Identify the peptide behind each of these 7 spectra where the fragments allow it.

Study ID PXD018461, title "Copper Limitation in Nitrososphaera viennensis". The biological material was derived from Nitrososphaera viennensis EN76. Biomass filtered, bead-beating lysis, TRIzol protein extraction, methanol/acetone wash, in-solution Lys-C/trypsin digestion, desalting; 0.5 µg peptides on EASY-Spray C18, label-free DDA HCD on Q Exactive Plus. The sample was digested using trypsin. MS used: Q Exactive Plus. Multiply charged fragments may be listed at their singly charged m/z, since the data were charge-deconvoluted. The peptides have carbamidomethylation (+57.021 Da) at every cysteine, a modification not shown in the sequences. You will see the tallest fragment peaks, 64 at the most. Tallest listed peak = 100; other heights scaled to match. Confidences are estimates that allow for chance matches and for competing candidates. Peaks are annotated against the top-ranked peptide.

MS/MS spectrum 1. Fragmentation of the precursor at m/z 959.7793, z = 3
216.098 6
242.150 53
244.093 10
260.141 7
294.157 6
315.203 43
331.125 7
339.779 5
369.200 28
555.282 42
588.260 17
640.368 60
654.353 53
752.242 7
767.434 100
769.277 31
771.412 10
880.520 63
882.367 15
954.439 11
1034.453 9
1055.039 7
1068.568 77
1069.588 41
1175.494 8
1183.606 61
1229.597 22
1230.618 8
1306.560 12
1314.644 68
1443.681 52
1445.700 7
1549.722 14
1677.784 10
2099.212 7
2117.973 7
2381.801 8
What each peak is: -
Top candidate: unassigned

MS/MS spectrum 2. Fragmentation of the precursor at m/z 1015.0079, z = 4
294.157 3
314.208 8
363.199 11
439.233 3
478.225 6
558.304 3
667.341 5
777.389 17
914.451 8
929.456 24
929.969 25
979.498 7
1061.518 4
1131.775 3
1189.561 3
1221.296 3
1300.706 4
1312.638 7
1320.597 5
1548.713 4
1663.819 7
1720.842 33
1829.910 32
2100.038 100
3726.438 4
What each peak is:
363.199	y3
478.225	y4
777.389	y6
914.451	y7
1061.518	y8
1189.561	y9
1320.597	y10
1548.713	y12
2100.038	y18
314.208	b3
1300.706	b12
1663.819	b15
1720.842	b16
929.456	b17^2
294.157	internal GHV
439.233	internal PGAVN
Top candidate: SLLVVDARPFSDYAEGHVPGAVNIDLMQFHWIDTSR as its M+1 isotope
Posterior probability: 0.90

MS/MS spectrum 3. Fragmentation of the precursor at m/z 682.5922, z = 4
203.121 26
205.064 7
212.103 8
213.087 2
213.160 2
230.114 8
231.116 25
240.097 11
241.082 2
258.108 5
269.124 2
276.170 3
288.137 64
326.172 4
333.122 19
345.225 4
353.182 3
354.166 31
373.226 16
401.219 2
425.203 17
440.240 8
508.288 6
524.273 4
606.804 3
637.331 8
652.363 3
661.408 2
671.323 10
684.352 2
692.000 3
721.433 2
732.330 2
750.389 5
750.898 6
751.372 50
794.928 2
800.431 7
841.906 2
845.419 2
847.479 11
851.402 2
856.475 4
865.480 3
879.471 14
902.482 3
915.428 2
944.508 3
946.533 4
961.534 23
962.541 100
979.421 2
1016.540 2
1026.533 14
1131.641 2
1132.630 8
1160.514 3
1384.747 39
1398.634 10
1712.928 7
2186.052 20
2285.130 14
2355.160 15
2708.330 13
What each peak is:
345.225	y3
508.288	y4
637.331	y5
751.372	y6
879.471	y7
440.240	y7^2
1026.533	y8
606.804	y10^2
671.323	y11^2
915.428	y15^2
2186.052	y18
2285.130	y19
258.108	b2
851.402	b22^3
240.097	b2-18
241.082	b2-17
353.182	b3-18
354.166	b3-17
425.203	b4-17
524.273	b5-17
684.352	b12-18^2
841.906	b15-18^2
230.114	a2
Top candidate: QELAVISREPFDEGEFKNEYGIR as its M+1 isotope
Posterior probability: 0.99
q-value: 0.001

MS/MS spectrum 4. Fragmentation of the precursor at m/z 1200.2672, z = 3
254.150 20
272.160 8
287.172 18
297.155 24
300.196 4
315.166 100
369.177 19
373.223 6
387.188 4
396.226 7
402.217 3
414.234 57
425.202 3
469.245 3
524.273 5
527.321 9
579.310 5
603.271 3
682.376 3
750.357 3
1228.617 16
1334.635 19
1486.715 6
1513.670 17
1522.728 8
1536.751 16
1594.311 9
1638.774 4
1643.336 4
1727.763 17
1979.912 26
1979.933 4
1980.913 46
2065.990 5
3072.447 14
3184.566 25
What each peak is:
425.202	y3
524.273	y4
1228.617	y10
1522.728	y12
1334.635	y21^2
3072.447	y25
1536.751	y25^2
315.166	b3
414.234	b4
527.321	b5
297.155	b3-18
396.226	b4-18
287.172	a3
Top candidate: NSLVITTTTPDIYN(deam)KWLDYMGIKNYEVYDK
Posterior probability: 0.65
Other possibilities: NSLVITTTTPDIYNKWLDYMGIKNYEVYDK as its M+1 isotope [0.25]

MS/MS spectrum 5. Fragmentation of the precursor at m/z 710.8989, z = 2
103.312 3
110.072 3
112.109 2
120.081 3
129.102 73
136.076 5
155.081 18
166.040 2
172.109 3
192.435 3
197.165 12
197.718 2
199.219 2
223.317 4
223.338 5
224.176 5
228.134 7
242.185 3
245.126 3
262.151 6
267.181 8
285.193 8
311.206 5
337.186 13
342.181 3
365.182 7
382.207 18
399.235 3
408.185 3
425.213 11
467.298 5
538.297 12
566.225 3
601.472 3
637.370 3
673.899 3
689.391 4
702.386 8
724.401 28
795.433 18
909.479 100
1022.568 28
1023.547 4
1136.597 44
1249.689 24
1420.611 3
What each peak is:
262.151	y2
425.213	y3
538.297	y4
637.370	y5
724.401	y6
795.433	y7
909.479	y8
1022.568	y9
1136.597	y10
1249.689	y11
172.109	b1
285.193	b2
399.235	b3
245.126	y2-17
408.185	y3-17
267.181	b2-18
382.207	b3-17
702.386	parent-17^2
228.134	internal LN
136.076	Y immonium
Top candidate: (carb)-KLNINASVLYSR
Posterior probability: 0.90
Mass error: -0.1 ppm | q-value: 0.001

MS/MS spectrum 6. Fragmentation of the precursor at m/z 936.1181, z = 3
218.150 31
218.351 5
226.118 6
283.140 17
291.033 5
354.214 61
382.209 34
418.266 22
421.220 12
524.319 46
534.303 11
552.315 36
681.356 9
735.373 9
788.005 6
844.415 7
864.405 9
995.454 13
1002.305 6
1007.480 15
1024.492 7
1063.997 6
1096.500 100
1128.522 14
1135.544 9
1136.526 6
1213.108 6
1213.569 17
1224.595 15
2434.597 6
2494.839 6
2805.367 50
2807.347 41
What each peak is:
218.150	y2
418.266	y4
735.373	y7
864.405	y8
995.454	y9
1096.500	y10
1224.595	y11
226.118	b2
283.140	b3
382.209	b4
552.315	b6
681.356	b7
844.415	b8
1007.480	b9
1135.544	b10
421.220	b5-18
534.303	b6-18
354.214	a4
524.319	a6
Top candidate: KN(-nh3)GVGIEYYQLGNYKTMEGMESIAK
Posterior probability: 0.65
Other possibilities: something else [0.35]

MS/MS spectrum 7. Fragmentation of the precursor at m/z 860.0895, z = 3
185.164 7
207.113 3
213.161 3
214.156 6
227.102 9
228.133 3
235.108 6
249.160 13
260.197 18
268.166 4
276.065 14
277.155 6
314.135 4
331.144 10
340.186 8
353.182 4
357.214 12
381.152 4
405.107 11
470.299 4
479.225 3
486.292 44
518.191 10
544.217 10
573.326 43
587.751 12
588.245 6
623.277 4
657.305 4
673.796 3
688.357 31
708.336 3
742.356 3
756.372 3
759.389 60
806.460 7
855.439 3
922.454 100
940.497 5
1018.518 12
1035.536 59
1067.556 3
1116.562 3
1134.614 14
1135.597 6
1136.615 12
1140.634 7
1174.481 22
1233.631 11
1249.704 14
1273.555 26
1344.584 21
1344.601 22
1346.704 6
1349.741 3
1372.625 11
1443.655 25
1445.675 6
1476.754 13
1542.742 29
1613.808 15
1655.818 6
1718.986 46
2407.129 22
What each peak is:
260.197	y2
486.292	y4
573.326	y5
688.357	y6
759.389	y7
922.454	y8
1035.536	y9
1134.614	y10
1476.754	y14
1613.808	y15
2407.129	y21
331.144	b3
1344.584	b12
1443.655	b13
1542.742	b14
1655.818	b15
742.356	y7-17
1018.518	y9-17
185.164	internal VI-28
207.113	internal YA-28
213.161	internal VI
227.102	internal PE
235.108	internal YA
249.160	internal IY-28
276.065	internal CD
277.155	internal IY
314.135	internal SPE
340.186	internal PEL
381.152	internal HGAD
405.107	internal CDE
518.191	internal CDEL
Top candidate: AVCDELIYHGADVVIYADSPELK as its M+1 isotope
Posterior probability: 0.98
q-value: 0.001